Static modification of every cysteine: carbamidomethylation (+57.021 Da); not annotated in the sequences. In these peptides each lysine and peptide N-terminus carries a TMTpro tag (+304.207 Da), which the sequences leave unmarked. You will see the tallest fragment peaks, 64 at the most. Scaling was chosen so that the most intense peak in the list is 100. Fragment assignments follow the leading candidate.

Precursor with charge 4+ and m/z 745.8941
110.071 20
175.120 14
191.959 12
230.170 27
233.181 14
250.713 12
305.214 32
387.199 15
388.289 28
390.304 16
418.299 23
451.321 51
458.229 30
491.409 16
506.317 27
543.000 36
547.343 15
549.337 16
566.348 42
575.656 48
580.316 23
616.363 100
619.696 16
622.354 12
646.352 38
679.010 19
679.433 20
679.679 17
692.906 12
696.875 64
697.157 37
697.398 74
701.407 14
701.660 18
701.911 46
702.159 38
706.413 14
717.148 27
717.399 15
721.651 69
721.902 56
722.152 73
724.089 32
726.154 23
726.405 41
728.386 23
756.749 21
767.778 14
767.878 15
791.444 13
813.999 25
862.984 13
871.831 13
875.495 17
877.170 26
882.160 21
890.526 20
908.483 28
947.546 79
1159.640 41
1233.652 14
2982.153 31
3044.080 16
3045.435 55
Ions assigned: 305.214 [tag ion] | 390.304 [a1] | 418.299 [b1] | 451.321 [y1] | 547.343 [b2] | 566.348 [y2] | 616.363 [b3-H3PO4] | 622.354 [b5++] | 679.433 [y3] | 862.984 [b9-H3PO4++] | 890.526 [y5] | 947.546 [y6]
Candidate sequences:
#1 IES(ph)PKLERT(ph)PNGPNIDK (prob. 0.99)
Elemental formula: C106[13C]21H215N27[15N]6O43P2; Calculated monoisotopic mass: 2979.5653 Da; Bonds covered: 8 of 16; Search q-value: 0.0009; Source protein: Heat shock protein 105 kDa (Hsph1, Q61699); Position in protein: 808-824; Protein's organism: Mus musculus

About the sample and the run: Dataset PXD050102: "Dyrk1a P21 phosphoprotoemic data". Organism: Mus musculus. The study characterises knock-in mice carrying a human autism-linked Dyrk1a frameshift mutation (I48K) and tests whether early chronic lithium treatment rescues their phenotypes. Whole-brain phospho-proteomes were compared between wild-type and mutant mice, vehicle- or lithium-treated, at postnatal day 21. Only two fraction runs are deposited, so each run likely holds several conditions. Sample details: material: whole brain; time: postnatal day 21; extract: phosphopeptide immunoaffinity enrichment. Enzyme: trypsin. The spectra come from Orbitrap Fusion, and fragmentation was by HCD.